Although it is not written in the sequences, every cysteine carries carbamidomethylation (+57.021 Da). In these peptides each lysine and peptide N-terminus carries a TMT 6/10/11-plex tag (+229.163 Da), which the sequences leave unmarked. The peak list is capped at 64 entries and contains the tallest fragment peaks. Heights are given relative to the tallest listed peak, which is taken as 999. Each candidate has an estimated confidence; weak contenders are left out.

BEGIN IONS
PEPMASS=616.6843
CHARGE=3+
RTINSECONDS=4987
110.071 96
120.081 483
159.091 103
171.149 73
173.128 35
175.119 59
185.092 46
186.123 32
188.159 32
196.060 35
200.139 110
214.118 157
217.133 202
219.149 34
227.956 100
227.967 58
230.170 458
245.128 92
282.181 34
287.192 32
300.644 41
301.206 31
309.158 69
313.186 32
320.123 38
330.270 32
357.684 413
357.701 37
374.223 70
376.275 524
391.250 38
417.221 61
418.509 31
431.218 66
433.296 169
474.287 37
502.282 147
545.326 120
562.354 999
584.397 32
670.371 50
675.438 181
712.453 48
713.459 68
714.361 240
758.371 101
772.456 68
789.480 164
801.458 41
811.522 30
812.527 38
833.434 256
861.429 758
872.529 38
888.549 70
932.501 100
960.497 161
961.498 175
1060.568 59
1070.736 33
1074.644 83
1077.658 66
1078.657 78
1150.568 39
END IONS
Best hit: GSQDPFVVNIWK
Reliability: high, 99%
Other candidates: none found
Elemental formula: C81[13C]8H136N18[15N]2O22
Precursor mass error: -2.0 ppm
Peak labels:
- imm. F, 120.081
- imm. W, 159.091
- int VN-CO, 186.123
- int VN, 214.118
- int PF-CO, 217.133
- whole tag, 230.170
- int PF, 245.128
- b1, 287.192
- int VVN, 313.186
- b2, 374.223
- y1, 376.275
- a3, 474.287
- b3, 502.282
- y2-NH3, 545.326
- y2, 562.354
- y3, 675.438
- b5, 714.361
- y4-NH3, 772.456
- y4, 789.480
- a6, 833.434
- b6, 861.429
- y5, 888.549
- a7, 932.501
- b7, 960.497
- b7 iso1, 961.498

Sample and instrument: organism=Drosophila melanogaster. The peptides come from proteins digested with trypsin. MS instrument: Orbitrap Fusion | fragmentation: HCD.